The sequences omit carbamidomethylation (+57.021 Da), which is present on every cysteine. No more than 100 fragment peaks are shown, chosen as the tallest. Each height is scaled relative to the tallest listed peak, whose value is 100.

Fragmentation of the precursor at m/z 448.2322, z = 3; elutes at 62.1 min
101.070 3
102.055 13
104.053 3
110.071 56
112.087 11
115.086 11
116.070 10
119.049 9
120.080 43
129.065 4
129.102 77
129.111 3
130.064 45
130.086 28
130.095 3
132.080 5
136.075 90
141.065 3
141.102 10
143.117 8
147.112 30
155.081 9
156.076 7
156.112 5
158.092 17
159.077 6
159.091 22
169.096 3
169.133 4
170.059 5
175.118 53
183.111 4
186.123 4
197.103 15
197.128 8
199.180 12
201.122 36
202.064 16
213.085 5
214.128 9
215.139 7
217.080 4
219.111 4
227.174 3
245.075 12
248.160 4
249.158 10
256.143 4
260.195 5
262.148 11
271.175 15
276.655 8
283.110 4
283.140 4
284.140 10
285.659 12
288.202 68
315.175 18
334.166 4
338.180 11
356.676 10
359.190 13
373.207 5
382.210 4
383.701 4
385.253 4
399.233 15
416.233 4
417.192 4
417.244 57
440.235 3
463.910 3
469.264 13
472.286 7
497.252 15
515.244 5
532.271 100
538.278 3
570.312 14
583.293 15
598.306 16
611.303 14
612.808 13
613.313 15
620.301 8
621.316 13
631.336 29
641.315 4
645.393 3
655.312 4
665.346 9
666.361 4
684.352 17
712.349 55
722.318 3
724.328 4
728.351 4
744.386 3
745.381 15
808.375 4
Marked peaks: 175.118: y1, 288.202: y2, 417.244: y3, 532.271: y4, 631.336: y5, 745.381: y6, 621.316: y10^2, 159.077: b2, 315.175: b3, 158.092: b3^2, 598.306: b5, 712.349: b6, 356.676: b6^2, 271.175: y2-NH3, 399.233: y3-H2O, 515.244: y4-NH3, 728.351: y6-NH3, 612.808: y10-NH3^2, 141.065: b2-H2O, 570.312: a5, 684.352: a6, 440.235: internal RPW, 497.252: internal PWNV, 102.055: imm(E), 112.087: imm(R-NH3), 129.111: imm(R), 159.091: imm(W), 613.313: y10-NH3^2 M+1
Ranking:
1. TGRPWNVDELR 0.99
Mods: none
Precursor mass error: -3.1 ppm
Share of listed intensity explained: 43%
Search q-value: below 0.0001
From protein: Large ribosomal subunit protein uL29m (MEDL_53668, A0A8S3U6K2)
Protein's organism: Mytilus edulis

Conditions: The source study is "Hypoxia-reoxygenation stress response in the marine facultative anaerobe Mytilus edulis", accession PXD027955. Source organism: Mytilus edulis. Conditions of this sample: material: digestive gland mitochondria; extract: phosphoprotein enrichment; treatment: normoxic control. Digest: trypsin. The instrument was Q Exactive.